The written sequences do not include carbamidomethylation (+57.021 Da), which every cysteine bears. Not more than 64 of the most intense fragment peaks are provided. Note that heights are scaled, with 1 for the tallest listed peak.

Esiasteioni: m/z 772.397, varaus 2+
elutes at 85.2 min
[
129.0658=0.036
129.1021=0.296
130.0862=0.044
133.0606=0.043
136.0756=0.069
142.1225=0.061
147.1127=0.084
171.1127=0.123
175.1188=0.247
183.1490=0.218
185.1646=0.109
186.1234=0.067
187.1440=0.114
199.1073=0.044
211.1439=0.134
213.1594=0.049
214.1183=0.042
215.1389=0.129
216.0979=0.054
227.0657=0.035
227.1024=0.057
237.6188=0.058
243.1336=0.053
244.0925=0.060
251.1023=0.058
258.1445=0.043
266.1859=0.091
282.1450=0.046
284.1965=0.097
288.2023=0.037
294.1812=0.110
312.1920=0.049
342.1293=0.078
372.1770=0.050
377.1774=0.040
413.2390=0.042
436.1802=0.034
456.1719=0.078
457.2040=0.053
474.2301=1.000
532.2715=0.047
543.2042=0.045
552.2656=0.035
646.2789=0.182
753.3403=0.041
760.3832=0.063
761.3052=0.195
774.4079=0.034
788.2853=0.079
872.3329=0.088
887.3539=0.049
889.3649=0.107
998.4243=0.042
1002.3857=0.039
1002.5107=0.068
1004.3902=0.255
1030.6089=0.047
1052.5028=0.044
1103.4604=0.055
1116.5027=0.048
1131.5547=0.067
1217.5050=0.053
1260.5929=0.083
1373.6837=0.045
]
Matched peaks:
147.1127,y1
532.2715,y4
760.3832,y6
1002.5107,y8
1131.5547,y9
1260.5929,y10
1373.6837,y11
171.1127,b1
284.1965,b2
413.2390,b3
129.1021,y1-H2O
130.0862,y1-NH3
258.1445,y2-NH3
266.1859,b2-H2O
Top candidate: [Acetyl]-KLEELELDEQQK, 85%
Modified residues: acetylation on the N-terminus
Chemical formula: C66H110N16O26
Calculated mass: 1542.7777 Da
Intensity explained: 20%
Cleavages seen: 7 of 11
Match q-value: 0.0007
Protein: Dual specificity mitogen-activated protein kinase kinase 2 (MAP2K2, P36507)

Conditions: The sample was sourced from Homo sapiens. Sample details: strain: MOLM-14; material: cells; genotype: NRAS G12C; extract: multiplexed kinase inhibitor bead enrichment. Cleaved with trypsin. Measured on Q Exactive HF (HCD).